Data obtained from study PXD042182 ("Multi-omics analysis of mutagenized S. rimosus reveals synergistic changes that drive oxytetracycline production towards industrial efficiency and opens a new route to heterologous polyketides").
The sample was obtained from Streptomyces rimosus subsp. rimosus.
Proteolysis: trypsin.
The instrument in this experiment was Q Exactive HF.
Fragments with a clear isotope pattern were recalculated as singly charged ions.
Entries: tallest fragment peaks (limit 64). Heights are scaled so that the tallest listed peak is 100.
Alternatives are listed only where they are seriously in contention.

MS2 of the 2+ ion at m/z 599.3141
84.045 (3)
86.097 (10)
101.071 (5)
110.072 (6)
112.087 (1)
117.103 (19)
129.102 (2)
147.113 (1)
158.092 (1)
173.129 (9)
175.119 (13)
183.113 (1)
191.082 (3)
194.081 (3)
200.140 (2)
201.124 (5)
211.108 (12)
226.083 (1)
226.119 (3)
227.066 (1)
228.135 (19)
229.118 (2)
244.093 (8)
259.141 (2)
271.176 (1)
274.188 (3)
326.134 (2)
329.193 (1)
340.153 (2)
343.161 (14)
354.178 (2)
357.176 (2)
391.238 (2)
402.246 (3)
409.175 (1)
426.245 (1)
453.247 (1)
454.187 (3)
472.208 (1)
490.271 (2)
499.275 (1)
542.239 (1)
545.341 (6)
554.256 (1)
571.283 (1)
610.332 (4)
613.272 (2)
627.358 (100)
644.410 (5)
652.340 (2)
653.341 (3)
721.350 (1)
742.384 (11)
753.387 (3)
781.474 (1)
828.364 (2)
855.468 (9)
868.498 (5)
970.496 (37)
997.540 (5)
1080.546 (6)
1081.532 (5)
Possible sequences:
- VQDLDPQQVR (prob. 0.99)
PTMs: none
Calculated mass: 1196.6149 Da
Matched intensity: 73%
Bonds covered: 7 of 9
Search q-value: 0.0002
Protein match: Thioredoxin (trxA1, A0ABY3YXZ8)
Fragment matches: [(84.045, "imm. Q-NH3"), (86.097, "imm. L/I"), (101.071, "imm. Q"), (112.087, "imm. R-NH3"), (158.092, "y1-NH3"), (175.119, "y1"), (200.140, "a2"), (201.124, "internal DL-CO"), (211.108, "b2-NH3"), (226.119, "internal PQ"), (228.135, "b2"), (229.118, "internal DL"), (244.093, "internal QD"), (274.188, "y2"), (326.134, "b3-NH3"), (343.161, "b3"), (354.178, "internal PQQ"), (357.176, "internal QDL"), (402.246, "y3"), (453.247, "internal PQQV"), (472.208, "internal QDLD"), (610.332, "y5-NH3"), (627.358, "y5"), (742.384, "y6"), (855.468, "y7"), (970.496, "y8"), (1080.546, "y9-H2O"), (1081.532, "y9-NH3")]